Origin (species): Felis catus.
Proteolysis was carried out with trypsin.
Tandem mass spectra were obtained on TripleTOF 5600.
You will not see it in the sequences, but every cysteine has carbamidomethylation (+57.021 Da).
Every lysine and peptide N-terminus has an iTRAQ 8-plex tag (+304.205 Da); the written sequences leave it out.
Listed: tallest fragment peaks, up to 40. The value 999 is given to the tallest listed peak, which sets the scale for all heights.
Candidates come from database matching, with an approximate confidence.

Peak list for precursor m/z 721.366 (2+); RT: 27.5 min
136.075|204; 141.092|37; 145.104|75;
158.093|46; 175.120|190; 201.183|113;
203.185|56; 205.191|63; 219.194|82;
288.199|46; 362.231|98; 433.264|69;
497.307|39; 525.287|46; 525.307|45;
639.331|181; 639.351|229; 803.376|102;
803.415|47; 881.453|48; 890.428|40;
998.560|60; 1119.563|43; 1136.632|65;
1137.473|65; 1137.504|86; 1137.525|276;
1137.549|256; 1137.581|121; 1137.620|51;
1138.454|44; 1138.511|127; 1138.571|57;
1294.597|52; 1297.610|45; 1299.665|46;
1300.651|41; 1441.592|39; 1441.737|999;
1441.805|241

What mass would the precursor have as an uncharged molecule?
A neutral mass of 1440.717 Da follows from (m/z − 1.00728) × 2.

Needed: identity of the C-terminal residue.
R (arginine).

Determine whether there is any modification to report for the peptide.
No, there is none to report.

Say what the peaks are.
  175.120 y1
  639.351 y5
  362.231 b1
  525.307 b2
  803.376 b4
  890.428 b5
  158.093 y1-NH3
  497.307 a2
  1441.737 prec
  136.075 imm. Y

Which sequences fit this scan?
GYYDSYLTR
Posterior probability: 99%

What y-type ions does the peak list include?
y1 and y5.

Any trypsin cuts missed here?
Zero missed sites.